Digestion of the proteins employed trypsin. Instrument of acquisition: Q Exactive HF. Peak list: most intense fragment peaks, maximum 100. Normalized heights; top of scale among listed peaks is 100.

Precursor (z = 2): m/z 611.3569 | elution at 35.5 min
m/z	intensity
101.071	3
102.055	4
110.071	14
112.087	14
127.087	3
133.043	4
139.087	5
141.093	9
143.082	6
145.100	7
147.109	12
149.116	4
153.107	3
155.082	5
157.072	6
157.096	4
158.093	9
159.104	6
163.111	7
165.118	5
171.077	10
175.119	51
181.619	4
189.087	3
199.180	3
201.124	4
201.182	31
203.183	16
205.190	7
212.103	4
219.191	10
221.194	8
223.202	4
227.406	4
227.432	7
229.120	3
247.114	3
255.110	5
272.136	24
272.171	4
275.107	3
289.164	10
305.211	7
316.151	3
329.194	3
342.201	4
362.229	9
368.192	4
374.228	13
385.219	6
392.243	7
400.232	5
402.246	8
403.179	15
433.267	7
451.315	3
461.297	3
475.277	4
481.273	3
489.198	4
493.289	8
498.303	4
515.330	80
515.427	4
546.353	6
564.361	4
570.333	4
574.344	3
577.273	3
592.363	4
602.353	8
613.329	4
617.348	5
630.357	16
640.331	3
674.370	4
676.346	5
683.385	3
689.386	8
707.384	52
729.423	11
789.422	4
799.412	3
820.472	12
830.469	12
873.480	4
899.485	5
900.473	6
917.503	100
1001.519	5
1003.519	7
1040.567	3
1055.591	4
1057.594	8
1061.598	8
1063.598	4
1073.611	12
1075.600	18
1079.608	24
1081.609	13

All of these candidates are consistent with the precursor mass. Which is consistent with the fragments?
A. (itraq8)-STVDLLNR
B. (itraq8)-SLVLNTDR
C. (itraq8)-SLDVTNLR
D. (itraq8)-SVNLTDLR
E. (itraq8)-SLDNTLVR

Option A. b and y ions matched in the spectrum: 12 for A, 3 for B, 6 for C, 3 for D and 4 for E.

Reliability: 0.99
Interpreted peaks: 175.119 is y1 | 289.164 is y2 | 402.246 is y3 | 515.330 is y4 | 630.357 is y5 | 729.423 is y6 | 830.469 is y7 | 392.243 is b1 | 493.289 is b2 | 592.363 is b3 | 707.384 is b4 | 820.472 is b5 | 158.093 is y1-NH3 | 272.136 is y2-NH3 | 385.219 is y3-NH3 | 498.303 is y4-NH3 | 613.329 is y5-NH3 | 475.277 is b2-H2O | 574.344 is b3-H2O | 689.386 is b4-H2O | 564.361 is a3 | 602.353 is precursor-H2O 2+ | 316.151 is internal TVD | 342.201 is internal DLL | 112.087 is R-NH3 immonium | 305.211 is cleaved tag